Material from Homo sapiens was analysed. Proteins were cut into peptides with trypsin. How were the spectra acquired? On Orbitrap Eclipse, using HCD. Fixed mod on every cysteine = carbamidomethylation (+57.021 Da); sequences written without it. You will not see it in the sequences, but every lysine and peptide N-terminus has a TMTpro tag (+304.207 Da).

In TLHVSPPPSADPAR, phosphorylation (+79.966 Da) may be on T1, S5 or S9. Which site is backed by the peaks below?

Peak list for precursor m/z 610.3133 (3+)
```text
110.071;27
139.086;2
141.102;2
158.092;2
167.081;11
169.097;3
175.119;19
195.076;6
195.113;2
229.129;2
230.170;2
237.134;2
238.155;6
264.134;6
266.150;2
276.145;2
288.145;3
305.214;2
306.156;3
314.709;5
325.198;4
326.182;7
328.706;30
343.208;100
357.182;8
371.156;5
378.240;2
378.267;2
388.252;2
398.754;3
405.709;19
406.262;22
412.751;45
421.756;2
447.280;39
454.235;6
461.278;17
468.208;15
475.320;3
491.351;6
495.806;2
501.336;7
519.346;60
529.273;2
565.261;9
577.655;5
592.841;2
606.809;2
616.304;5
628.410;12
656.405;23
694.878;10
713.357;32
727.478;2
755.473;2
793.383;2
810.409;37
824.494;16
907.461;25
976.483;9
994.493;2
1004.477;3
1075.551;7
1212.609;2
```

The observation of b3++ at 328.706, b2 at 519.346 and b3 at 656.405 is consistent with S5 and inconsistent with T1. y7 at 713.357, y8 at 810.409 and y9 at 907.461 can be matched with the modification on S5, but not with it on S9. It is on S5, making the peptide TLHVS(+79.97)PPPSADPAR.

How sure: 99%
Peak annotations: y1 (175.12) | y3 (343.21) | y5 (529.27) | y6 (616.30) | y7 (713.36) | y7++ (357.18) | y8 (810.41) | y8++ (405.71) | y9 (907.46) | y9++ (454.24) | b1 (406.26) | b2 (519.35) | b3 (656.41) | b3++ (328.71) | b4 (755.47) | b4++ (378.24) | y1-NH3 (158.09) | y2-NH3 (229.13) | y3-H2O (325.20) | y3-NH3 (326.18) | y8-NH3 (793.38) | y10-H3PO4 (976.48) | y11-H3PO4 (1075.55) | y12-H3PO4 (1212.61) | y12-H3PO4++ (606.81) | b2-H2O (501.34) | b5-H3PO4 (824.49) | b5-H3PO4++ (412.75) | b6-H3PO4++ (461.28) | b11-H3PO4++ (694.88) | a1 (378.27) | a2 (491.35) | a3 (628.41) | a4 (727.48) | p-H3PO4+++ (577.66) | int(PA-CO) (141.10) | int(PA) (169.10) | int(PP) (195.11) | int(HV) (237.13) | int(PSAD) (371.16) | int(PPSAD) (468.21) | int(PPPSAD) (565.26) | Imm-H (110.07) | intact tag (305.21)